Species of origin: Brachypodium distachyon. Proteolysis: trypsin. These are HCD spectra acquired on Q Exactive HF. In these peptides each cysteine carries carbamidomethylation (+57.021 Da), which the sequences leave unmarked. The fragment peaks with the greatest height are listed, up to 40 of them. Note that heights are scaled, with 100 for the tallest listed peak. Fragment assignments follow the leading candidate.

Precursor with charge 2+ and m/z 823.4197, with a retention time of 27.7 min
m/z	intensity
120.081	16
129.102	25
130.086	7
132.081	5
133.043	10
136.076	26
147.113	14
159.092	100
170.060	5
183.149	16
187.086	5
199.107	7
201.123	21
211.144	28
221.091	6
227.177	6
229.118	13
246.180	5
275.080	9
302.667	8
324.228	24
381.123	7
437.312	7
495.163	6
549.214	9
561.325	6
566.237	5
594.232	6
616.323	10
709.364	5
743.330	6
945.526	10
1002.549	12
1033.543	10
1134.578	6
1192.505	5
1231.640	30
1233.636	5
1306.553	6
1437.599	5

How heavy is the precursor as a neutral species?
1644.825 Da, the result of (m/z minus 1.00728) times 2.

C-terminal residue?
Lysine, written K.

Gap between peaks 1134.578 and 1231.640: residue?
With a residue mass of 97.053, proline (P) matches the gap of 97.062.

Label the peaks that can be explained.
147.113 = y_1 +K, 246.180 = y_2 +V, 561.325 = y_5 +SEV, 1033.543 = y_9, 1134.578 = y_10 +T, 1231.640 = y_11 +P, 616.323 = y_11^2+, 709.364 = y_12^2+ +W, 229.118 = b_2 +DI, 129.102 = y_1-H2O, 130.086 = y_1-NH3, 201.123 = a_2, 199.107 = internal PT, 159.092 = W immonium

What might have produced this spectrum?
DIWPTTEEISEVVK
How sure: secure
Further peaks fit a co-eluting peptide: YGCNVPLLLMNSFNTHDDTQK (3+, m/z 823.05): 221.091 = b_2, 381.123 = b_3, 495.163 = b_4, 594.232 = b_5, 743.330 = y_6, 1437.599 = y_12